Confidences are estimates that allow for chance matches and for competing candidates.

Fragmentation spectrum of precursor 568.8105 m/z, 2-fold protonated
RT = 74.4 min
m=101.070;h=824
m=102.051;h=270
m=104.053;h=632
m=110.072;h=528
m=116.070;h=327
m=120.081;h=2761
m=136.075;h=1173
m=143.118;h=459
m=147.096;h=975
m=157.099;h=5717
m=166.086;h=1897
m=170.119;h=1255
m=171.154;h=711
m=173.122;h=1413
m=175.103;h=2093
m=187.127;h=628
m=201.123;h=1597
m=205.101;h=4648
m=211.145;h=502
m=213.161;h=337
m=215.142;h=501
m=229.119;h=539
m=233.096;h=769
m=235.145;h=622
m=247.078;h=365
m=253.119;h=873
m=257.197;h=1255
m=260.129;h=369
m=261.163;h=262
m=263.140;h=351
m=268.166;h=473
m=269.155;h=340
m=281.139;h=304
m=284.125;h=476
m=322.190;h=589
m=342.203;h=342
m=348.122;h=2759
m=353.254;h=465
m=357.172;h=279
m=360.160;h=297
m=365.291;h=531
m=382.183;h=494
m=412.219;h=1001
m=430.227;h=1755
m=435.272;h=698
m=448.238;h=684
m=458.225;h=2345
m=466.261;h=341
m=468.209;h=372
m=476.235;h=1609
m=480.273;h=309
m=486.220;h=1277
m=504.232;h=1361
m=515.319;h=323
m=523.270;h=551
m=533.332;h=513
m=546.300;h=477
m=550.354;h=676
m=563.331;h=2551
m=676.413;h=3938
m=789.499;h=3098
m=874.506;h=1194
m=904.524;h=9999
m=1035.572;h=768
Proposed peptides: {"TMDLLQLFR": "firm, 99%"}
Elemental formula: C51H85N13O14S
Error: +0.4 ppm
Matched intensity: 48%
Termini: one end was not made by the enzyme
Residues whose order the peaks leave open: F8-R9
Explained peaks: 322.190 y2; 435.272 y3; 563.331 y4; 676.413 y5; 789.499 y6; 904.524 y7; 1035.572 y8; 233.096 b2; 348.122 b3; 546.300 y4-NH3; 205.101 a2; 201.123 DL-CO internal; 229.119 DL internal; 342.203 DLL internal; 360.160 MDL internal; 101.070 imm Q; 104.053 imm M; 120.081 imm F

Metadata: The digest was prepared with trypsin.